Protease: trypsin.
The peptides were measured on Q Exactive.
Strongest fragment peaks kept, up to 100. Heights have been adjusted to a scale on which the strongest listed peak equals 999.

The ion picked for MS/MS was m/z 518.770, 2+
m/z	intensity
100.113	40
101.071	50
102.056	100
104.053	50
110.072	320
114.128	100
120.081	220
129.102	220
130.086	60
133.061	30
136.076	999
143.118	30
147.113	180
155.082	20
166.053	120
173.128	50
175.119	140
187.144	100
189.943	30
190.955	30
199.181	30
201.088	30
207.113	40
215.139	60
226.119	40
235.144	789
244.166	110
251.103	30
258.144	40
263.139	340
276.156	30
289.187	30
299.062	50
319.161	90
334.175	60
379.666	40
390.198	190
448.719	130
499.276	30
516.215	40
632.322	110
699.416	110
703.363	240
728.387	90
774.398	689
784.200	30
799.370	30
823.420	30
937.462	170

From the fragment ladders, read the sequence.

The precursor's neutral mass is 1035.525 Da, given m/z 518.770 and charge 2+.

The y series goes from the C-terminus, and its starting value is water plus a proton (19.018):
y1 147.113: +128.095 = K
y3 319.161: +172.048 = a mass that would fit D + G
y4 390.198: +71.037 = A
y6 632.322: +242.124 = a mass that would fit E + L/I, or K + N
y7 703.363: +71.041 = A
y8 774.398: +71.035 = A
y9 937.462: +163.064 = Y
Beyond the last y ion, up to the whole peptide (MH+): 99.07 = V

b ladder (N-terminus first), start = proton (1.007):
b2 263.139: +262.132 = a mass that would fit V + Y
b3 334.175: +71.036 = A

Together the steps give VYAA[gap 242.124]A[gap 172.048]K, with each open stretch written as its mass.

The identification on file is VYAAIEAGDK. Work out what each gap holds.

- IE: calculated 242.127, observed 242.124
- GD: calculated 172.048, observed 172.048
The peptide's calculated mass is 1035.524 Da.

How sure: near certain
Identified fragments: [(147.11, "y(1)"), (319.16, "y(3)"), (390.20, "y(4)"), (632.32, "y(6)"), (703.36, "y(7)"), (774.40, "y(8)"), (937.46, "y(9)"), (263.14, "b(2)"), (334.18, "b(3)"), (129.10, "y(1)-H2O"), (130.09, "y(1)-NH3"), (235.14, "a(2)"), (201.09, "internal-EA"), (102.06, "immonium E"), (136.08, "immonium Y")]